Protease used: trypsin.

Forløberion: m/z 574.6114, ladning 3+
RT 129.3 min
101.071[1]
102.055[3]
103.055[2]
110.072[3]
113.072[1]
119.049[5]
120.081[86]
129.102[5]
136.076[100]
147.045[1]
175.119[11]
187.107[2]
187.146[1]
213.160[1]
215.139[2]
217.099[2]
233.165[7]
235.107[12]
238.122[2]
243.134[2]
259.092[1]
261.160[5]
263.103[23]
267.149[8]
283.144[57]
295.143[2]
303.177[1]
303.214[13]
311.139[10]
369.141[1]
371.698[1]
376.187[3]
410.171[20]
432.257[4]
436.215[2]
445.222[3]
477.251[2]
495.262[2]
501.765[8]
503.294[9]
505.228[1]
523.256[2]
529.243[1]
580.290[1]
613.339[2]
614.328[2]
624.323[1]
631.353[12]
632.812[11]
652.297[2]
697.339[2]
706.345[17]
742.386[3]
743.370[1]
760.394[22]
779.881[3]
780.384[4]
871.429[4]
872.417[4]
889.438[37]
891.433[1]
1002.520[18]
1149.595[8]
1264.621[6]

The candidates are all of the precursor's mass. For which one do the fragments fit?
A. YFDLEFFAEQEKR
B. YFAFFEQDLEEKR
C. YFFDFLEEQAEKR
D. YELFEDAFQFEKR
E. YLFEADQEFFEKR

C, which is YFFDFLEEQAEKR. Totals of matched b and y ions: 7 for A, 7 for B, 16 for C, 4 for D and 4 for E.

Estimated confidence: 0.99
Marked peaks:
175.119 y1
303.214 y2
432.257 y3
503.294 y4
631.353 y5
760.394 y6
889.438 y7
445.222 y7++
1002.520 y8
501.765 y8++
1149.595 y9
1264.621 y10
632.812 y10++
706.345 y11++
779.881 y12++
311.139 b2
613.339 y5-H2O
614.328 y5-NH3
742.386 y6-H2O
743.370 y6-NH3
371.698 y6-H2O++
871.429 y7-H2O
872.417 y7-NH3
436.215 y7-H2O++
697.339 y11-H2O++
283.144 a2
215.139 LE-CO internal
233.165 FL-CO internal
235.107 FD-CO internal
243.134 LE internal
259.092 EE internal
261.160 FL internal
263.103 FD internal
267.149 FF-CO internal
295.143 FF internal
376.187 DFL internal
410.171 FFD internal
505.228 DFLE internal
523.256 FDFL internal
101.071 Q immonium
102.055 E immonium
120.081 F immonium
136.076 Y immonium
780.384 y12++ M+1